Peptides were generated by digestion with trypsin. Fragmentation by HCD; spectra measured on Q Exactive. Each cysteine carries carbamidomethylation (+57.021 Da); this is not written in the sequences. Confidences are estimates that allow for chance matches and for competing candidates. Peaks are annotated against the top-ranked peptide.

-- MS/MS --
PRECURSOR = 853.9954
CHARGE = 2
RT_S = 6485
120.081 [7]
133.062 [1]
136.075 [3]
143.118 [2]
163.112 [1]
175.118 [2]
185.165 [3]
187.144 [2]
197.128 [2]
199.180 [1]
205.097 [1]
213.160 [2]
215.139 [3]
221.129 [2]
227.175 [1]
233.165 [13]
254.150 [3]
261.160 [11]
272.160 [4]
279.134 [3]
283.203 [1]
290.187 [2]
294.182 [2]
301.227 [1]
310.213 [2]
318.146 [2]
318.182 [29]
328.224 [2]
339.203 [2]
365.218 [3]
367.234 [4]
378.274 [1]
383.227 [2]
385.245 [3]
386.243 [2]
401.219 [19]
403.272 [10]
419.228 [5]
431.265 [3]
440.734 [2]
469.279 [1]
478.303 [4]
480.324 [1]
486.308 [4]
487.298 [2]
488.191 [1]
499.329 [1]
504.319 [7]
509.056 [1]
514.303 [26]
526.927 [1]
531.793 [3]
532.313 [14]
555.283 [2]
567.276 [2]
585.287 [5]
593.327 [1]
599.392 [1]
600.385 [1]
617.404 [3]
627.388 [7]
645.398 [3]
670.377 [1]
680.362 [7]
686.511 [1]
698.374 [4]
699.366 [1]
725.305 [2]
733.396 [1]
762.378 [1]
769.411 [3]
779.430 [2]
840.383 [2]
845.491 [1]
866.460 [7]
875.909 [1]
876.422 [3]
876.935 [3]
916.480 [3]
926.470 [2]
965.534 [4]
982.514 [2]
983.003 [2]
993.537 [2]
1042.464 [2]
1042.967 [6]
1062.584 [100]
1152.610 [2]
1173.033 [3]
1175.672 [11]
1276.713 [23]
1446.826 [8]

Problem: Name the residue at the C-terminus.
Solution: Residue: lysine (K).

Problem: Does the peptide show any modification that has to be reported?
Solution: Modifications to report: none.

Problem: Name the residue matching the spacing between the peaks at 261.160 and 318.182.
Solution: The two peaks differ by 57.022; this matches glycine (G), residue mass 57.021.

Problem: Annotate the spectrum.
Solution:
m/z 294.18: y2 +FK
m/z 365.22: y3 +A
m/z 478.30: y4 +I
m/z 593.33: y5 +D
m/z 680.36: y6 +S
m/z 779.43: y7 +V
m/z 866.46: y8 +S
m/z 965.53: y9 +V
m/z 1062.58: y10 +P
m/z 531.79: y10²⁺
m/z 1175.67: y11 +I
m/z 1276.71: y12 +T
m/z 1446.83: y14 +GI
m/z 261.16: b2 +IF
m/z 318.18: b3 +G
m/z 431.27: b4 +I
m/z 532.31: b5 +T
m/z 645.40: b6 +I
m/z 514.30: b5-H2O
m/z 627.39: b6-H2O
m/z 233.17: a2
m/z 290.19: a3
m/z 403.27: a4
m/z 504.32: a5
m/z 617.40: a6
m/z 187.14: int IT-CO
m/z 197.13: int PV
m/z 205.10: int FG
m/z 215.14: int IT
m/z 254.15: int GIT-H2O
m/z 272.16: int GIT
m/z 310.21: int IPV
m/z 328.22: int ITI
m/z 383.23: int PVSV
m/z 385.25: int GITI
m/z 419.23: int FGIT
m/z 585.29: int PVSVSD
m/z 120.08: imm F

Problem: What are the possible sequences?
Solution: IFGITIPVSVSDIAFK (prob. 0.99)

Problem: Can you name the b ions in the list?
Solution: b2, b3, b4, b5 and b6.

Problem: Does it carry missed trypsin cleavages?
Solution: No site was missed.

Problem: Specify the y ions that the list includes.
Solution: y2, y3, y4, y5, y6, y7, y8, y9, y10, y11, y12 and y14.

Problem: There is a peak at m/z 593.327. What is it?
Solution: The signal at m/z 593.327 corresponds to y5, namely the last 5 residues (DIAFK), charge 1+.